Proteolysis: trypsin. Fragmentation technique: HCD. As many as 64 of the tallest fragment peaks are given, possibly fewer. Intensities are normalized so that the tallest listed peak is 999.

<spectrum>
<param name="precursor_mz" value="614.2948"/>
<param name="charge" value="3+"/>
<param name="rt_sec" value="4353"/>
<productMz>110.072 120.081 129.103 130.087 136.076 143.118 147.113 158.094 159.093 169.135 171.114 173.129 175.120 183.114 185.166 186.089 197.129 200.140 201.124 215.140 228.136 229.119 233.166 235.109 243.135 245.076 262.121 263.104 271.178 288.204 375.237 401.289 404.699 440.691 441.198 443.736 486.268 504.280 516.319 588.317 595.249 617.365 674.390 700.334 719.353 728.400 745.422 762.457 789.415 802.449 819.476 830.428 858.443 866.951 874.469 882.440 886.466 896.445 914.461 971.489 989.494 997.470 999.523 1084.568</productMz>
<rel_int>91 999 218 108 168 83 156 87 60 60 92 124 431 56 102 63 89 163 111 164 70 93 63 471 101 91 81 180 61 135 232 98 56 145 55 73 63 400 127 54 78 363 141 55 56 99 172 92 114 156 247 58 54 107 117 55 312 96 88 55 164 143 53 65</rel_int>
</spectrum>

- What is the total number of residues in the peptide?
  It contains 16 residues.

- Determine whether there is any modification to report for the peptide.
  No, none.

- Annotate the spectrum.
  120.081 (immonium F), 158.094 (y1-NH3), 173.129 (internal SL-CO), 175.120 (y1), 183.114 (internal SL-H2O), 186.089 (internal NA), 201.124 (internal SL), 215.140 (internal LE-CO), 229.119 (internal LD), 235.109 (a2), 243.135 (internal LE), 245.076 (internal DE), 262.121 (internal FN), 263.104 (b2), 271.178 (y2-NH3), 288.204 (y2), 375.237 (y3), 486.268 (y4-H2O), 504.280 (y4), 595.249 (b5), 617.365 (y5), 728.400 (y6-NH3), 745.422 (y6), 874.469 (y7), 971.489 (y8-H2O), 989.494 (y8), 1084.568 (y9-H2O)

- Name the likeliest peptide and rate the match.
  1) DFFNAGSLDEQLESIR 99%

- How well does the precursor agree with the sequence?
  By calculation the m/z is 614.2952, which means an error of -0.7 ppm.

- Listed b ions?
  b2 and b5.

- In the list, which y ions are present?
  y1, y2, y3, y4, y5, y6, y7 and y8.